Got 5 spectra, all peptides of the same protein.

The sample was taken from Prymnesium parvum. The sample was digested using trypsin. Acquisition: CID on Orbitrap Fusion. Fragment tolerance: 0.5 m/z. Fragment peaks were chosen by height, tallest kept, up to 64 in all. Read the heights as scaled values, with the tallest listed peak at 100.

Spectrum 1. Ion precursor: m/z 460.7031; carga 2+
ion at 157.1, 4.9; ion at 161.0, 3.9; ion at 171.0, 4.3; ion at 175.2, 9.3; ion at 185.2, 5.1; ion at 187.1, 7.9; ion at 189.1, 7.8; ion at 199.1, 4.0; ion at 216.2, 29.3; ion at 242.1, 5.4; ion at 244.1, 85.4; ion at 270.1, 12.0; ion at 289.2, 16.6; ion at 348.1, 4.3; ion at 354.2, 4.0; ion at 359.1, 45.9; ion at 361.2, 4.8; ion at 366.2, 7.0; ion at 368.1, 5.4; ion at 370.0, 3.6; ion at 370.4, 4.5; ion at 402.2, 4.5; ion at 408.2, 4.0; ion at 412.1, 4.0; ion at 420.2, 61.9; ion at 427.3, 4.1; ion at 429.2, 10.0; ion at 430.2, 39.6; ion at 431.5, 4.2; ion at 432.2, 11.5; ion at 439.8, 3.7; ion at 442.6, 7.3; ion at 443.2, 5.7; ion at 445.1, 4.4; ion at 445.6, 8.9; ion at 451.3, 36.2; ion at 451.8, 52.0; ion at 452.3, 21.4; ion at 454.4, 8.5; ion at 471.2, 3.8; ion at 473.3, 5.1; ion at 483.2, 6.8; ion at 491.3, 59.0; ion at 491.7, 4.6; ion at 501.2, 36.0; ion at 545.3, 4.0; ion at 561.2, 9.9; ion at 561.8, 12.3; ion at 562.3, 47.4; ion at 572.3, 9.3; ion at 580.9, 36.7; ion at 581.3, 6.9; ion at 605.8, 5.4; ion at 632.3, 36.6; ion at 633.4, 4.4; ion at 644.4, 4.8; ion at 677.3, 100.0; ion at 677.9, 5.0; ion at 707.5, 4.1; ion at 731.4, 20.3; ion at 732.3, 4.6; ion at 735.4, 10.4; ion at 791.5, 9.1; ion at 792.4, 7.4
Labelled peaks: {"157.1": "y1-H2O", "175.2": "y1", "216.2": "a2", "244.1": "b2", "289.2": "y2", "359.1": "b3", "412.1": "b4-H2O", "420.2": "y3", "430.2": "b4", "432.2": "y7^2+", "451.8": "p-H2O^2+", "483.2": "b5-H2O", "491.3": "y4", "501.2": "b5", "545.3": "y5-NH3", "562.3": "y5", "632.3": "b6", "633.4": "b6 iso1", "677.3": "y6"}
Rank 1: GWDAAMNR (prob. 99%)

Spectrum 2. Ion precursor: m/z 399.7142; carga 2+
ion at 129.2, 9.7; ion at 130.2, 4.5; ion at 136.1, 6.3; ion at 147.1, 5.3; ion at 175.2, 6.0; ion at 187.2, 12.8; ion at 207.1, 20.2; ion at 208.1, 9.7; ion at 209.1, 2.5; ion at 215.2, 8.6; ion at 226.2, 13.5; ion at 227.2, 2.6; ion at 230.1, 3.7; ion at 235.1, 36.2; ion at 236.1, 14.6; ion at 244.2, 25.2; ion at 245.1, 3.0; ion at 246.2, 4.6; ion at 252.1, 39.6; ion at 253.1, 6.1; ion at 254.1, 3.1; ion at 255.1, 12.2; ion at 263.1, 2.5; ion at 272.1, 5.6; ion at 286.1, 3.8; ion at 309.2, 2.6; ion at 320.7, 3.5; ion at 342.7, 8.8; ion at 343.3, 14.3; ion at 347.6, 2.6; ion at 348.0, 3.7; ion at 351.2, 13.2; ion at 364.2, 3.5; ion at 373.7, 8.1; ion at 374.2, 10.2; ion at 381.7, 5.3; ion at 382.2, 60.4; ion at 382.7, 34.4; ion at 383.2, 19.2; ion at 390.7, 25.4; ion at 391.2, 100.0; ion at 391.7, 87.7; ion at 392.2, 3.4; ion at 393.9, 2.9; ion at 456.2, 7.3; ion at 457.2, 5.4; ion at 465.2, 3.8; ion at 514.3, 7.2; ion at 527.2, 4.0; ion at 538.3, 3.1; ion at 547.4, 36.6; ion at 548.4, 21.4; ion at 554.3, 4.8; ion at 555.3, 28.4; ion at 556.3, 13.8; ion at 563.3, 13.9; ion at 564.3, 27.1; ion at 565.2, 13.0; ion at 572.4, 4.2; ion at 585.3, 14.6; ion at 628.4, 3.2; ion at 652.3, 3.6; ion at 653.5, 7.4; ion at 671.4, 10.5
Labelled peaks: {"129.2": "y1-H2O", "147.1": "y1", "226.2": "y2-H2O", "235.1": "b2-NH3", "244.2": "y2", "252.1": "b2", "309.2": "b3", "342.7": "y6^2+", "343.3": "y3", "391.2": "p-H2O^2+", "456.2": "b4", "538.3": "b5-NH3", "547.4": "y5", "555.3": "b5", "556.3": "b5 iso1", "652.3": "b6"}
Rank 1: NHGFVPK (prob. 99%)

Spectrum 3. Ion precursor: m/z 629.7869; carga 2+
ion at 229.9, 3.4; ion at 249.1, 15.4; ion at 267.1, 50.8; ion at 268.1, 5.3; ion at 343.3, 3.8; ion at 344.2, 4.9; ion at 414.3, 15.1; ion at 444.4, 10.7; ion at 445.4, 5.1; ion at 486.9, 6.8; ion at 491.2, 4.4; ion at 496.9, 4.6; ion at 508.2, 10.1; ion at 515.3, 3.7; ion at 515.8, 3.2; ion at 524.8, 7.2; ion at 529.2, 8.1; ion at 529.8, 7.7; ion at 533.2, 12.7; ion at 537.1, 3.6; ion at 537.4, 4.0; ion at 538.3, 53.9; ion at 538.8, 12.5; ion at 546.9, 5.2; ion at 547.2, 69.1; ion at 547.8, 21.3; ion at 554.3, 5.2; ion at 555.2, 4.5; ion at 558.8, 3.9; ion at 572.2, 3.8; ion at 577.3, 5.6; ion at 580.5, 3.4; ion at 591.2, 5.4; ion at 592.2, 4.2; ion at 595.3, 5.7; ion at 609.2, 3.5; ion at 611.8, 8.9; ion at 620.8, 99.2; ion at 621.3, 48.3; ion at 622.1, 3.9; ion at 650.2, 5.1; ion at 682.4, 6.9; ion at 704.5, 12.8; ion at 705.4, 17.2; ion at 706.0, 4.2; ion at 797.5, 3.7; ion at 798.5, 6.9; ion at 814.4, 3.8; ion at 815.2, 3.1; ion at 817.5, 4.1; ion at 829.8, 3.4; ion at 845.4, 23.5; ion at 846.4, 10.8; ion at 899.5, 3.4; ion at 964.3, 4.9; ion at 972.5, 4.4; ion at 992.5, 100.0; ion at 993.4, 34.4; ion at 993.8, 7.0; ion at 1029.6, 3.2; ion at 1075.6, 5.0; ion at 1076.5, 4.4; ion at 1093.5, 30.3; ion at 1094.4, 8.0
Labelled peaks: {"249.1": "y2-H2O", "267.1": "y2", "414.3": "y3", "508.2": "b5", "547.2": "b10^2+", "595.3": "b6", "620.8": "p-H2O^2+", "682.4": "b7", "845.4": "b8", "846.4": "b8 iso1", "992.5": "b9", "993.4": "b9 iso1", "1075.6": "b10-H2O", "1093.5": "b10", "1094.4": "b10 iso1"}
Rank 1: IGHAESSYFTF (prob. 99%)

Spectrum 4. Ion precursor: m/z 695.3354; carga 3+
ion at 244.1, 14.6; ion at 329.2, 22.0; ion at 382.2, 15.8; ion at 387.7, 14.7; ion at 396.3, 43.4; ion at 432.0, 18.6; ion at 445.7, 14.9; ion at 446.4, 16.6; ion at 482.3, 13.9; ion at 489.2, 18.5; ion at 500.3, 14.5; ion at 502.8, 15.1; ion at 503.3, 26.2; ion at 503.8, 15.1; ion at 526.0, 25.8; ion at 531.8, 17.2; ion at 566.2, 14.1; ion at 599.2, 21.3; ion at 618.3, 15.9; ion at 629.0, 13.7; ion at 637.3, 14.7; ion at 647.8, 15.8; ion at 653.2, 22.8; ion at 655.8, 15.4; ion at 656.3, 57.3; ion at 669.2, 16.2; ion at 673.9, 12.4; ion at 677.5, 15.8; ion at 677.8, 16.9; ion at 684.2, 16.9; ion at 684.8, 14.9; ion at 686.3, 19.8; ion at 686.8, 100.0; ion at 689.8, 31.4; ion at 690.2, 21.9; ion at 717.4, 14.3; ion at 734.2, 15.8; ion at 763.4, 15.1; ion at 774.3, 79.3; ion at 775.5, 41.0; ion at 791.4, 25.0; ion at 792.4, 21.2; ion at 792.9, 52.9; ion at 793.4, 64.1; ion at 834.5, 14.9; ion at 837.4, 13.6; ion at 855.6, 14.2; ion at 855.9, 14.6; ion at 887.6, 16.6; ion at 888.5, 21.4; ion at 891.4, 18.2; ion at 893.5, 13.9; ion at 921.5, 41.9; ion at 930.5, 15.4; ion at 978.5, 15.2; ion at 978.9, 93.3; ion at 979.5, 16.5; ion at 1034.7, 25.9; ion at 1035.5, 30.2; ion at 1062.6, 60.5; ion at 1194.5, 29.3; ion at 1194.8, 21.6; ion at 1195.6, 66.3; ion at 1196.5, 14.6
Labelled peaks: {"244.1": "y2", "396.3": "b8^2+", "445.7": "b9^2+", "489.2": "y4", "526.0": "b10^2+", "599.2": "b11^2+", "618.3": "y5", "655.8": "b12^2+", "684.2": "b13^2+", "717.4": "y6", "734.2": "b14^2+", "763.4": "a8", "774.3": "y7", "775.5": "y7 iso1", "791.4": "b8", "837.4": "y15^2+", "855.6": "b16^2+", "978.9": "y18^2+", "1034.7": "y9", "1194.5": "y10"}
Rank 1: KPADGANHVC(+57.02)FLGVENMPK (prob. 99%)

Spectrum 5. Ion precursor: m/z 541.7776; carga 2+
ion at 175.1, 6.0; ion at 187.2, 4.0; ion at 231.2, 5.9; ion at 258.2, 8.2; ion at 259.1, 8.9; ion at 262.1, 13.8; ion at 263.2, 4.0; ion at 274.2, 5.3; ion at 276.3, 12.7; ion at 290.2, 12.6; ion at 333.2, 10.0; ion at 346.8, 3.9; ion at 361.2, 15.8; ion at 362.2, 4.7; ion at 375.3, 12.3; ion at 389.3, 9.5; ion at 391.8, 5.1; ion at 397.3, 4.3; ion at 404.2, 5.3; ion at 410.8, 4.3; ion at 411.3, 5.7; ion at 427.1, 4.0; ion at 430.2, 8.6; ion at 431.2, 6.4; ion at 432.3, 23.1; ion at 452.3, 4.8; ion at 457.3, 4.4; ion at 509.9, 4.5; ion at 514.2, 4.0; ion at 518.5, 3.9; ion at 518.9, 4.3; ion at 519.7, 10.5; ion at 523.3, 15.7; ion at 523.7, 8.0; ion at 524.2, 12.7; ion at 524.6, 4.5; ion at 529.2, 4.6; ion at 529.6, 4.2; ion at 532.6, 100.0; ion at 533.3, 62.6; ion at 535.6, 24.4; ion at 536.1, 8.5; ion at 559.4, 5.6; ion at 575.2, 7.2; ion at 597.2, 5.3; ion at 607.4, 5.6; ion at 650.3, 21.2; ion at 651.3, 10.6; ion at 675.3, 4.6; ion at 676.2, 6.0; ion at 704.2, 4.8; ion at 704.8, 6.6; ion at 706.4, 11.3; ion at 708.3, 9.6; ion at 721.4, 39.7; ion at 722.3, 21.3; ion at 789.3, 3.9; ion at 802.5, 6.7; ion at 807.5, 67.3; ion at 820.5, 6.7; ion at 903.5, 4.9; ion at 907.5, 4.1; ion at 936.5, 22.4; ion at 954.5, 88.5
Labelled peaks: {"258.2": "b2-H2O or y2-H2O", "259.1": "b2-NH3 or y2-NH3", "276.3": "b2 or y2", "290.2": "b5^2+", "375.3": "y3", "532.6": "p-H2O^2+", "706.4": "y6", "708.3": "b6", "807.5": "y7", "936.5": "b8", "954.5": "y8"}
Rank 1: KFTMAEVEK (prob. 99%)

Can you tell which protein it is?
Nitrate reductase (AB1Y20_022761, A0AB34JHZ0).

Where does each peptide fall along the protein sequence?
NHGFVPK (105-111), KPADGANHVCFLGVENMPK (195-213), GWDAAMNR (409-416), KFTMAEVEK (497-505), IGHAESSYFTF (838-848).

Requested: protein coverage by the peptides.
In residues: 54 of 848, or 6%.